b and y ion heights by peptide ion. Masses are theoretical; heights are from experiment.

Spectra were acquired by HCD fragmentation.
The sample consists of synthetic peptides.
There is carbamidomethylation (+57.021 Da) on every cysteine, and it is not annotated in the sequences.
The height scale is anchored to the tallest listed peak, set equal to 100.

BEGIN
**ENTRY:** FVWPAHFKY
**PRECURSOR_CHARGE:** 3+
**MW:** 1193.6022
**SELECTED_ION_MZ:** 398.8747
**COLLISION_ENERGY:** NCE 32
peak_mz	I (%)	assignment
182.081	50.8	y1
247.144	17.7	b2
297.655	9.9	y4(2+)
310.176	20.4	y2
333.174	5.6	y5(2+)
381.700	55.3	y6(2+)
433.223	1.6	b3
443.224	11.0	b7(2+)
457.245	25.0	y3
474.740	8.7	y7(2+)
530.276	1.9	b4
594.303	56.8	y4
665.341	23.4	y5
762.393	100.0	y6
948.473	2.7	y7
END

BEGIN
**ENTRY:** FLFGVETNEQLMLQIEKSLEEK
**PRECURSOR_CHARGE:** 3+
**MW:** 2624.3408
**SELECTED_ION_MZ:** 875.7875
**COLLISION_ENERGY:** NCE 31
peak_mz	I (%)	assignment
147.113	16.9	y1
261.160	100.0	b2
276.155	20.3	y2
405.198	14.7	y3
408.228	7.8	b3
465.250	13.1	b4
518.282	7.0	y4
564.318	7.0	b5
605.314	16.3	y5
733.409	15.1	y6
794.934	6.0	y13(2+)
859.456	8.2	y14(2+)
862.452	19.0	y7
916.477	12.9	y15(2+)
967.001	45.1	y16(2+)
975.536	22.2	y8
1031.522	74.5	y17(2+)
1081.057	12.9	y18(2+)
1103.594	15.7	y9
1109.567	83.1	y19(2+)
1111.082	18.2	b19(2+)
1183.101	85.6	y20(2+)
1216.678	18.6	y10
1347.719	23.7	y11
1460.803	14.7	y12
END

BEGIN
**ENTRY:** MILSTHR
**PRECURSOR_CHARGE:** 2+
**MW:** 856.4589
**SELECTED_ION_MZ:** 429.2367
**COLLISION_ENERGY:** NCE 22
peak_mz	I (%)	assignment
175.119	3.4	y1
245.132	34.5	b2
307.174	13.5	y5(2+)
312.178	2.1	y2
358.216	4.0	b3
363.716	8.1	y6(2+)
413.226	5.8	y3
445.248	0.4	b4
500.258	30.9	y4
613.342	100.0	y5
683.354	0.4	b6
726.426	11.1	y6
END

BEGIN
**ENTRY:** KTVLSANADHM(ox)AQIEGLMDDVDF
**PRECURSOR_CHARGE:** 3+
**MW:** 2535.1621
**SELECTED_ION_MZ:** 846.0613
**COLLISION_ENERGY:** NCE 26
peak_mz	I (%)	assignment
166.086	63.0	y1
281.113	80.4	y2
329.218	4.7	b3
442.302	7.1	b4
592.790	5.8	b11(2+)
628.309	6.4	b12(2+)
692.338	38.2	b13(2+)
748.880	40.8	b14(2+)
813.401	65.1	b15(2+)
841.912	74.9	b16(2+)
898.454	100.0	b17(2+)
963.974	18.5	b18(2+)
1021.488	14.4	b19(2+)
1037.537	6.2	b10
1079.001	75.9	b20(2+)
1128.535	30.4	b21(2+)
1186.049	20.4	b22(2+)
END

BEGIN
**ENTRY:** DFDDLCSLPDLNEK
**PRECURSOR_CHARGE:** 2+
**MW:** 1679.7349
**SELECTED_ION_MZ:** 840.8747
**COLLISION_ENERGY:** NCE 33
peak_mz	I (%)	assignment
147.113	4.1	y1
263.103	32.0	b2
276.155	5.4	y2
378.130	25.8	b3
390.198	21.3	y3
493.157	31.5	b4
503.282	24.3	y4
538.258	0.7	y9(2+)
606.241	11.1	b5
618.309	6.4	y5
715.362	100.0	y6
766.271	1.4	b6
828.446	13.2	y7
853.303	1.6	b7
915.478	26.7	y8
1075.509	28.9	y9
1188.593	6.2	y10
1303.620	4.0	y11
1418.647	2.2	y12
END

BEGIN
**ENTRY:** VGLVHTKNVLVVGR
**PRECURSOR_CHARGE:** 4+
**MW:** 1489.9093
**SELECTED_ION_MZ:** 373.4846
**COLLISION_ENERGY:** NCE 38
peak_mz	I (%)	assignment
157.097	10.8	b2
175.119	61.8	y1
232.140	30.5	y2
270.181	14.3	b3
331.209	88.4	y3
425.251	3.3	b8(2+)
430.277	100.0	y4
506.309	2.8	b5
543.361	21.1	y5
849.494	3.9	b8
985.615	2.3	y9
END

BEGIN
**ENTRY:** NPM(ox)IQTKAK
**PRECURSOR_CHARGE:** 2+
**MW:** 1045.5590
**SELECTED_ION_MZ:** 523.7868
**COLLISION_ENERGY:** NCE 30
peak_mz	I (%)	assignment
147.113	11.3	y1
212.103	5.1	b2
218.150	10.6	y2
346.245	3.1	y3
359.138	7.0	b3
418.239	13.3	y7(2+)
447.293	7.3	y4
466.765	100.0	y8(2+)
472.222	3.8	b4
575.351	11.7	y5
600.281	1.0	b5
688.435	15.5	y6
701.329	1.1	b6
835.471	7.9	y7
900.461	1.3	b8
932.523	2.5	y8
END

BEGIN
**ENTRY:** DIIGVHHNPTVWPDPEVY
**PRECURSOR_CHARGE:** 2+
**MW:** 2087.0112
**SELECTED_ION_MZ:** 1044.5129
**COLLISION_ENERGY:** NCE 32
peak_mz	I (%)	assignment
182.081	17.6	y1
229.118	17.2	b2
281.150	24.5	y2
507.245	95.1	y4
592.315	14.7	b11(2+)
685.354	24.9	b12(2+)
719.325	34.4	y6
772.410	34.2	b7
886.453	100.0	b8
905.404	60.4	y7
1183.622	87.2	b11
1369.701	50.5	b12
END

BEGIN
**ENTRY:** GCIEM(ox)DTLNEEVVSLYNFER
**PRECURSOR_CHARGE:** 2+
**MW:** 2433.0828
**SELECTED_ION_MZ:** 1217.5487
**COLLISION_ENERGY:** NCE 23
peak_mz	I (%)	assignment
175.119	12.3	y1
218.059	2.2	b2
304.162	8.8	y2
331.143	2.0	b3
451.230	10.4	y3
460.186	5.7	b4
565.273	32.8	y4
607.221	7.1	b5
722.248	7.1	b6
728.336	47.2	y5
823.296	6.9	b7
841.420	18.9	y6
928.452	100.0	y7
936.380	19.0	b8
987.959	5.9	y16(2+)
1027.521	42.5	y8
1050.423	6.9	b9
1052.481	8.1	y17(2+)
1109.023	4.3	y18(2+)
1126.589	18.5	y9
1179.466	7.9	b10
1255.632	13.0	y10
1308.508	5.9	b11
1384.674	8.4	y11
1407.577	12.6	b12
1498.717	12.2	y12
1506.645	18.9	b13
END

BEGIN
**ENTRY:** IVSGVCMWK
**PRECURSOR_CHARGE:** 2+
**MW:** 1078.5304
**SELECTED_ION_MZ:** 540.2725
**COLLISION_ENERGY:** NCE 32
peak_mz	I (%)	assignment
147.113	3.2	y1
213.160	25.7	b2
300.192	1.6	b3
333.192	13.1	y2
357.213	0.7	b4
362.169	0.7	y5(2+)
434.196	1.1	y7(2+)
464.233	7.2	y3
483.730	0.3	y8(2+)
624.263	12.2	y4
723.332	3.4	y5
780.353	9.7	y6
867.385	100.0	y7
966.454	14.9	y8
END

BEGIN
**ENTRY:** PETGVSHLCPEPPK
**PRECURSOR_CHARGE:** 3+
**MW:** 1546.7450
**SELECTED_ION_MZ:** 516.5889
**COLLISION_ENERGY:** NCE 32
peak_mz	I (%)	assignment
147.113	19.8	y1
171.113	2.8	y3(2+)
227.103	45.1	b2
244.166	32.3	y2
328.150	6.5	b3
341.218	100.0	y3
354.669	17.8	b7(2+)
411.211	5.2	b8(2+)
484.240	6.7	b5
489.247	7.5	y8(2+)
491.227	19.2	b9(2+)
532.763	11.5	y9(2+)
539.753	5.1	b10(2+)
567.314	14.7	y5
571.272	4.7	b6
582.298	5.6	y10(2+)
604.274	18.6	b11(2+)
610.808	7.6	y11(2+)
652.801	3.4	b12(2+)
661.332	40.0	y12(2+)
708.331	11.6	b7
725.853	19.8	y13(2+)
727.344	22.4	y6
821.415	2.9	b8
840.428	12.6	y7
977.487	5.5	y8
981.446	18.8	b9
1064.519	3.7	y9
END

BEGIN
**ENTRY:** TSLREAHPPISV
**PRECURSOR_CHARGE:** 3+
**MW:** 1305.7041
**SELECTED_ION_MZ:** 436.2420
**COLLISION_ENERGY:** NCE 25
peak_mz	I (%)	assignment
118.086	44.7	y1
189.087	1.1	b2
205.118	49.5	y2
398.209	26.0	b7(2+)
446.735	38.7	b8(2+)
458.272	0.7	b4
495.262	24.4	b9(2+)
512.308	2.2	y5
551.804	100.0	b10(2+)
559.819	0.9	y10(2+)
587.315	23.6	b5
595.320	56.9	b11(2+)
658.352	4.1	b6
795.411	92.9	b7
892.464	0.8	b8
END

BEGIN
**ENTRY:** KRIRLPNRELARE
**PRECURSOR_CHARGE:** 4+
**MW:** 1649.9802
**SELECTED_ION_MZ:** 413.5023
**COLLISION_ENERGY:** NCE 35
peak_mz	I (%)	assignment
148.060	9.3	y1
223.162	0.9	b5(3+)
244.645	1.5	y4(2+)
277.698	35.4	b4(2+)
285.203	3.8	b2
293.528	0.8	b7(3+)
304.162	8.0	y2
309.166	1.1	y5(2+)
328.846	7.8	y8(3+)
334.240	3.6	b5(2+)
345.561	21.7	b8(3+)
375.199	60.4	y3
382.766	6.1	b6(2+)
387.217	5.6	y6(2+)
388.576	18.8	b9(3+)
398.287	3.8	b3
418.574	4.6	y10(3+)
426.270	9.6	b10(3+)
439.788	30.8	b7(2+)
444.238	10.1	y7(2+)
449.949	13.4	b11(3+)
456.269	30.5	y11(3+)
488.283	46.6	y4
492.765	100.0	y8(2+)
508.302	4.0	y12(3+)
549.307	21.3	y9(2+)
617.325	15.5	y5
674.420	2.4	b11(2+)
END

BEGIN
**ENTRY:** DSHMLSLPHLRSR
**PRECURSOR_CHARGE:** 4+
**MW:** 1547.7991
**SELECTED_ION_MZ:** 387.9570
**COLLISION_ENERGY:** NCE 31
peak_mz	I (%)	assignment
175.119	8.7	y1
223.470	0.8	y5(3+)
255.821	7.0	y6(3+)
262.151	1.7	y2
266.172	2.3	y4(2+)
334.701	16.7	y5(2+)
336.145	0.7	b6(2+)
340.125	15.6	b3
383.228	100.0	y6(2+)
418.252	0.8	y3
439.770	6.3	y7(2+)
449.587	0.6	y11(3+)
471.166	10.3	b4
478.598	1.0	y12(3+)
483.286	13.4	y8(2+)
531.336	3.2	y4
539.828	5.1	y9(2+)
584.250	5.4	b5
605.348	3.7	y10(2+)
668.395	1.6	y5
671.282	6.5	b6
765.448	0.9	y6
END